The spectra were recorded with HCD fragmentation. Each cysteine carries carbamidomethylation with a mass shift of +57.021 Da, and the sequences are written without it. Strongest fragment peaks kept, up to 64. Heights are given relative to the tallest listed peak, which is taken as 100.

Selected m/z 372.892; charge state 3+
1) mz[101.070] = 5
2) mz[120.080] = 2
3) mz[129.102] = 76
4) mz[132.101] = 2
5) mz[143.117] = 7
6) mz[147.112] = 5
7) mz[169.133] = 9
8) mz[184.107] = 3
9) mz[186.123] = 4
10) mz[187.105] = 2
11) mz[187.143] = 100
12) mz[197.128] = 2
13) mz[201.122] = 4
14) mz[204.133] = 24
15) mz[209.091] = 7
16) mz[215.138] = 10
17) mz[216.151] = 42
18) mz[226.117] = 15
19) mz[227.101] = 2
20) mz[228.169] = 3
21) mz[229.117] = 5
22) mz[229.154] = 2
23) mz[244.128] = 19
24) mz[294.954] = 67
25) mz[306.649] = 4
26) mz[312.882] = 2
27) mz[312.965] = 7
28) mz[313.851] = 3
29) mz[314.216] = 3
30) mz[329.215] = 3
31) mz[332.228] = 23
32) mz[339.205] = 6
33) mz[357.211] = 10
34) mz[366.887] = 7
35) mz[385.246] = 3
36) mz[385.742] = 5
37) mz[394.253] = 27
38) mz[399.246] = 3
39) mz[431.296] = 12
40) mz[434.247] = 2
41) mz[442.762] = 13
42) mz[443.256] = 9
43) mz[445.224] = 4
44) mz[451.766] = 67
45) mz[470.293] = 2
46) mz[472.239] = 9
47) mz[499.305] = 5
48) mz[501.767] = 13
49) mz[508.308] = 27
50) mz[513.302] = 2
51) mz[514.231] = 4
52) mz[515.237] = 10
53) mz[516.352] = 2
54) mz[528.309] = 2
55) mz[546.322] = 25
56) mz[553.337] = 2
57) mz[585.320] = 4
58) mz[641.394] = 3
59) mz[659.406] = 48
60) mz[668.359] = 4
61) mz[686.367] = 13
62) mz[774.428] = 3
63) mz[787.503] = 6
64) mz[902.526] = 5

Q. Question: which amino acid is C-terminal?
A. The residue is lysine (K).

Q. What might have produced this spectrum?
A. TLDKLDVKGK
How sure: 99%

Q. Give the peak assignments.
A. 147.112 -> y1 | 204.133 -> y2 | 332.228 -> y3 | 431.296 -> y4 | 216.151 -> y4(2+) | 546.322 -> y5 | 659.406 -> y6 | 787.503 -> y7 | 394.253 -> y7(2+) | 902.526 -> y8 | 451.766 -> y8(2+) | 508.308 -> y9(2+) | 339.205 -> y9(3+) | 215.138 -> b2 | 686.367 -> b6 | 129.102 -> y1-18 | 186.123 -> y2-18 | 187.105 -> y2-17 | 314.216 -> y3-18 | 528.309 -> y5-18 | 641.394 -> y6-18 | 385.246 -> y7-18(2+) | 385.742 -> y7-17(2+) | 442.762 -> y8-18(2+) | 443.256 -> y8-17(2+) | 499.305 -> y9-18(2+) | 197.128 -> b2-18 | 553.337 -> b5-18 | 668.359 -> b6-18 | 187.143 -> a2 | 366.887 -> prec-18(3+) | 201.122 -> int LD-28 | 228.169 -> int VK | 229.117 -> int LD | 244.128 -> int DK | 357.211 -> int LDK | 470.293 -> int LDKL | 472.239 -> int DKLD